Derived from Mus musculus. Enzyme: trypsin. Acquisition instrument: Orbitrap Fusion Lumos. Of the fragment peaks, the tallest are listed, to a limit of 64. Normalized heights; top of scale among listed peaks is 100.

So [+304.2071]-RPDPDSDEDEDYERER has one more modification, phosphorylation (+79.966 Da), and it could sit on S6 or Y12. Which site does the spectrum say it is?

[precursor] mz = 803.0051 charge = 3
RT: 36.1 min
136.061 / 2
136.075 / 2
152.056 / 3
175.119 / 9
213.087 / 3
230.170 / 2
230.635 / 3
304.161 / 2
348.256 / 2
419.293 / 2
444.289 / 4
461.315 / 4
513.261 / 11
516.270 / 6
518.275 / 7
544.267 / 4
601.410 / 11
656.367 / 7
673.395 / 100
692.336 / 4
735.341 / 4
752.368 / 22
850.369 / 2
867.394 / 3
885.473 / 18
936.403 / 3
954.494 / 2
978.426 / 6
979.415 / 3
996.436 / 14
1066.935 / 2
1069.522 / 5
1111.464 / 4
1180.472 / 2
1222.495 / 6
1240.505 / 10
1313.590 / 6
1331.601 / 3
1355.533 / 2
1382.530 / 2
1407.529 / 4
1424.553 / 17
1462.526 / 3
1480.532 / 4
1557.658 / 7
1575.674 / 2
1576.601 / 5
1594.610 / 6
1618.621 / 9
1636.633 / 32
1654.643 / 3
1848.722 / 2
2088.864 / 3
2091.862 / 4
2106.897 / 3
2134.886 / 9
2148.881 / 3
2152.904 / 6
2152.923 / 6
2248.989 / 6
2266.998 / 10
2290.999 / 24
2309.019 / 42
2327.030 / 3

It is S6, and not Y12, that fits y5 at 752.368, y7 at 996.436 and y9 at 1240.505. The modification is located at S6, i.e. [+304.2071]-RPDPDS[+79.9663]DEDEDYERER.

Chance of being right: 99%
Interpreted peaks: 136.08 = immonium Y, 175.12 = y1, 213.09 = internal PD, 230.64 = y3++, 304.16 = y2, 461.32 = b1, 656.37 = b3-NH3, 673.40 = b3, 735.34 = y5-NH3, 752.37 = y5, 850.37 = y6-NH3, 867.39 = y6, 885.47 = b5, 954.49 = b6-H3PO4, 978.43 = y7-H2O, 979.42 = y7-NH3, 996.44 = y7, 1069.52 = b7-H3PO4, 1111.46 = y8, 1222.50 = y9-H2O, 1240.51 = y9, 1313.59 = b9-H3PO4, 1355.53 = y10, 1424.55 = y11-H3PO4, 1557.66 = b11-H3PO4, 1636.63 = y13-H3PO4, 1848.72 = y15-H3PO4